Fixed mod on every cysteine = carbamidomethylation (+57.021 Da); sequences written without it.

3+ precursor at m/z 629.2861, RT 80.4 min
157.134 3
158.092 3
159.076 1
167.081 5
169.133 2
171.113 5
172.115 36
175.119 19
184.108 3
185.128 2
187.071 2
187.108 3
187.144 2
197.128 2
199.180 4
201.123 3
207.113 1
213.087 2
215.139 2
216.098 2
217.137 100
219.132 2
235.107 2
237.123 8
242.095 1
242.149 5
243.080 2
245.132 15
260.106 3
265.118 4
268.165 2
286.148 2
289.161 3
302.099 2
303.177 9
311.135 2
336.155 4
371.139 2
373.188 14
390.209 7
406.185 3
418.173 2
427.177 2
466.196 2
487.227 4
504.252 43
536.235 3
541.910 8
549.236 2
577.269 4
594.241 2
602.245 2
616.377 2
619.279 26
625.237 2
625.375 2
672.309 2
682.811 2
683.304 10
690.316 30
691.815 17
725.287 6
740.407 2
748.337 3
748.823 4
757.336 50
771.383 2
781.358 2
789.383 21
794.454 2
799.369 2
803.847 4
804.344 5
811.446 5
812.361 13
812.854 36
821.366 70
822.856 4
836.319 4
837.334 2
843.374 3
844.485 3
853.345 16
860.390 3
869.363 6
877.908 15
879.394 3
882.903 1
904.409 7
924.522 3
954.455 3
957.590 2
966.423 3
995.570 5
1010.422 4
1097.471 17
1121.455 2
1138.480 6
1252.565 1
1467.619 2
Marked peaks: -
Suggested sequence: none found

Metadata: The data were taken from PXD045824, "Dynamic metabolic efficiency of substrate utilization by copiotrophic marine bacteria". The study covers Alteromonas macleodii and Ruegeria pomeroyi DSS-3. Recorded for this sample: strain: DSS-3; material: cells; medium: acetate. Digestion protease: trypsin. Instrument of acquisition: Orbitrap Fusion.